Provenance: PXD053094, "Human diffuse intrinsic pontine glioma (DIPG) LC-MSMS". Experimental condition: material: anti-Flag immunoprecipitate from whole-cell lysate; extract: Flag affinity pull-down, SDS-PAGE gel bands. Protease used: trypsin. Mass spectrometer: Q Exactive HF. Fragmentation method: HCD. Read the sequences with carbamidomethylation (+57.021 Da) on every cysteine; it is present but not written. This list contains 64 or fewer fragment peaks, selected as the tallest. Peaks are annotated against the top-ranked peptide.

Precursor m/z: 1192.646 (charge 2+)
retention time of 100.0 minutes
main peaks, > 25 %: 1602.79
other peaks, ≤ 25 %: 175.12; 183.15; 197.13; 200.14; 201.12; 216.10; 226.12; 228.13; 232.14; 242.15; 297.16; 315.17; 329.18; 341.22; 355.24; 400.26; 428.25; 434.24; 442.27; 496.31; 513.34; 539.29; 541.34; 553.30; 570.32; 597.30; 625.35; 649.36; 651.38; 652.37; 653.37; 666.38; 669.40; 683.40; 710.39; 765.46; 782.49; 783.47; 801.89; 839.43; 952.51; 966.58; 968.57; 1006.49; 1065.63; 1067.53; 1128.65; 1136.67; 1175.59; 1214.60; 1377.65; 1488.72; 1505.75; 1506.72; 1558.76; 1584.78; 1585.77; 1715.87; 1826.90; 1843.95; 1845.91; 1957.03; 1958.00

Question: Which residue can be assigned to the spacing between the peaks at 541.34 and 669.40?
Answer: The step is 128.06; glutamine (Q) has residue mass 128.06 and matches it.

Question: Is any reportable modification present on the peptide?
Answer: No, there is none to report.

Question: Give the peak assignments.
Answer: y1 175.12, internal NL-CO 200.14, b2 201.12, internal TN 216.10, internal PQ 226.12, internal NL 228.13, y2 232.14, internal LQ 242.15, b3-H2O 297.16, b3 315.17, internal TNL 329.18, internal NLL 341.22, internal LLQ 355.24, a4 400.26, b4 428.25, y4 434.24, internal TNLL 442.27, a5 513.34, b5 541.34, y5 597.30, b6-H2O 651.38, b6-NH3 652.37, b6 669.40, y6 710.39, b7-NH3 765.46, b7 782.49, y13 2+ 801.89, y7 839.43, y8 952.51, y9 1067.53, y10 1214.60, y11 1377.65, y12-NH3 1488.72, y12 1505.75, y13-H2O 1584.78, y13-NH3 1585.77, y13 1602.79, y14 1715.87, y15-NH3 1826.90, y15 1843.95, y16 1957.03

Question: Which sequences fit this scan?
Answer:
* VTNLLQLPQYFDLEIYTTGR, fairly high

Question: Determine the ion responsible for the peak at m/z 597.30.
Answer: The ion y5 gives the peak at m/z 597.30; it corresponds to the last 5 residues (YTTGR), charge 1+.